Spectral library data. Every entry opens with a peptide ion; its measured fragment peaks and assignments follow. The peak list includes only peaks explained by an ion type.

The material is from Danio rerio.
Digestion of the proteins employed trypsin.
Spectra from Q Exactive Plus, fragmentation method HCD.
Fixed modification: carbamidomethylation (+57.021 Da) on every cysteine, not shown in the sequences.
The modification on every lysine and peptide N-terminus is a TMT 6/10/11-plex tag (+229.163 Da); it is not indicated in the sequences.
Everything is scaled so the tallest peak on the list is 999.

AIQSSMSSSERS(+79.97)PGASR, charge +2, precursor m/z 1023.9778
* 175.119: 20 [y1]
* 230.170: 24 [intact tag]
* 262.150: 13 [y2]
* 273.211: 13 [a1]
* 301.206: 33 [b1]
* 414.290: 27 [b2]
* 487.261: 95 [y5]
* 542.348: 23 [b3]
* 556.282: 13 [y6-H3PO4]
* 712.381: 10 [y7-H3PO4]
* 716.412: 10 [b5]
* 974.986: 542 [precursor-H3PO4++]
* 975.487: 999 [precursor-H3PO4++ iso1]
* 1014.969: 17 [precursor-H2O++]
* 1015.469: 52 [precursor-NH3++]
* 1237.592: 11 [b10]
* 1462.713: 34 [b12-H3PO4]
Confidence: 98%